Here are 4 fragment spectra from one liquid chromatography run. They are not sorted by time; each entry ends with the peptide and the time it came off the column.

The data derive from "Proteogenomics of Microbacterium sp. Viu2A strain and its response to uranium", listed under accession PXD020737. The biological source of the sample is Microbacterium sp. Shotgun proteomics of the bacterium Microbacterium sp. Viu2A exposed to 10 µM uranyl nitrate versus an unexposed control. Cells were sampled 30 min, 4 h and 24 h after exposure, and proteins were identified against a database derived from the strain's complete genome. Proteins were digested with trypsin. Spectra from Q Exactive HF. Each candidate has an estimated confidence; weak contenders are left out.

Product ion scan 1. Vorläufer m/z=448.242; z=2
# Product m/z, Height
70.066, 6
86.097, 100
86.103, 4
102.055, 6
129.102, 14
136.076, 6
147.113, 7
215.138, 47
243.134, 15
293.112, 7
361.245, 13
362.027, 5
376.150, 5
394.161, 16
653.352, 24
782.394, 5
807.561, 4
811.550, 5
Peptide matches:
1. LEYETIK [confident, 99%]
Annotated peaks:
y1	147.11
y3	361.25
y5	653.35
y6	782.39
b2	243.13
y1-H2O	129.10
a2	215.14
internal-EY	293.11
internal-YET-H2O	376.15
internal-YET	394.16
immonium L/I	86.10
immonium E	102.06
immonium Y	136.08
tR = 39.1 min

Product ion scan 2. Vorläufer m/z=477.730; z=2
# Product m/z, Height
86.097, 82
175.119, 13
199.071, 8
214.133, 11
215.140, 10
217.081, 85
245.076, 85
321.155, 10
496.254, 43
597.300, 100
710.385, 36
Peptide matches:
1. DEITSAYR [confident, 99%]
Annotated peaks:
y1	175.12
y4	496.25
y5	597.30
y6	710.39
b2	245.08
y2-NH3	321.16
a2	217.08
internal-IT	215.14
immonium L/I	86.10
tR = 36.2 min

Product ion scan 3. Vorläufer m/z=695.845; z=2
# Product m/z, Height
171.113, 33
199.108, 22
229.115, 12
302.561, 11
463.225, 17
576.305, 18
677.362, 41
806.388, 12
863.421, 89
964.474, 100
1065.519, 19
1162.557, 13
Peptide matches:
1. IDPTTGETLSSGGR [confident, 99%]
Annotated peaks:
y5	463.23
y6	576.31
y7	677.36
y8	806.39
y9	863.42
y10	964.47
y11	1065.52
y12	1162.56
b2	229.12
internal-PT-CO	171.11
internal-PT	199.11
tR = 40.3 min

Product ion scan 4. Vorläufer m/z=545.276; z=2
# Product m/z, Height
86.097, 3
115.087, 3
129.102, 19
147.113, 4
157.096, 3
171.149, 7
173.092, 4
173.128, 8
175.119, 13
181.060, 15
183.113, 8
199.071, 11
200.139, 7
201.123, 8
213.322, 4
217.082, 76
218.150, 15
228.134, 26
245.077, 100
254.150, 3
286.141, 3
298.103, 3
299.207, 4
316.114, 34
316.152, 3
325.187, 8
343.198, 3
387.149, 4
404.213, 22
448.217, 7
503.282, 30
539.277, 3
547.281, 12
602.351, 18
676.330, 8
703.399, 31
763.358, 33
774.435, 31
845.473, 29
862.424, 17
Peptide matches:
1. DEAATVVGEAK [confident, 99%]
Annotated peaks:
y1	147.11
y2	218.15
y4	404.21
y5	503.28
y6	602.35
y7	703.40
y8	774.44
y9	845.47
b2	245.08
b3	316.11
b4	387.15
y1-H2O	129.10
y2-H2O	200.14
y2-NH3	201.12
y7-H2O 2+	343.20
b3-H2O	298.10
a2	217.08
internal-VG	157.10
internal-AT	173.09
internal-VGE	286.14
Likely interfering peptide: AGVVSEVSADR, charge 2, m/z 545.28; its peaks: y1 175.12, b3 228.13, y4 448.22, y5 547.28, y6 676.33, y7 763.36, y8 862.42
tR = 34.9 min